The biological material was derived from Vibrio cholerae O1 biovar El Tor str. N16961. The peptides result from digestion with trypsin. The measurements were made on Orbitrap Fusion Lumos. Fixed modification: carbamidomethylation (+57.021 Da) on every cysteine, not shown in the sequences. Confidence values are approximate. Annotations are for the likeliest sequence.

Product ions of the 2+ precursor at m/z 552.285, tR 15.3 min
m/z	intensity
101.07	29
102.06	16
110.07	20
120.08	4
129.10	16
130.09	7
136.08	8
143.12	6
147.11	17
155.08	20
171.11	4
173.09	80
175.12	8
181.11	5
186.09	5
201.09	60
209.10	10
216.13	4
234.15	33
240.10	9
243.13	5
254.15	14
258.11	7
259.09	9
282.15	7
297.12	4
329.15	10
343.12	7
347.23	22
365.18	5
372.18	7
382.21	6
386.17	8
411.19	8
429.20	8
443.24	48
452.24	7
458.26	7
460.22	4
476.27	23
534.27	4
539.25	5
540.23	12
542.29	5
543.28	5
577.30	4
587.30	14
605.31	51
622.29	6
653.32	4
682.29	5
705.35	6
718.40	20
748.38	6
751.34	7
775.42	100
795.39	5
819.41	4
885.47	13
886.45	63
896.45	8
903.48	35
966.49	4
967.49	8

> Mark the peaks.
775.42 [y7], 173.09 [a2], 886.45 [y8-NH3], 201.09 [b2], 605.31 [y5], 443.24 [y8-H2O^2], 903.48 [y8], 234.15 [y2], 101.07 [immonium Q], 476.27 [y4], 347.23 [y3], 718.40 [y6], 147.11 [y1], 129.10 [y1-H2O], 102.06 [immonium E], 587.30 [y5-H2O], 885.47 [y8-H2O], 329.15 [b3], 259.09 [int(EE)], 240.10 [int(EQ-H2O)], 429.20 [int(GIEE)], 386.17 [b4], 130.09 [y1-NH3], 452.24 [y8^2], 372.18 [int(IEE)], 258.11 [int(EQ)], 458.26 [y4-H2O], 143.12 [int(GI-CO)], 186.09 [int(QG)], 243.13 [int(IE)], 216.13 [y2-H2O], 171.11 [int(GI)]

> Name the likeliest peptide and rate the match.
AEQGIEELSK
ID confidence: 0.99
Alternatives: n/a

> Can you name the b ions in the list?
b2, b3 and b4.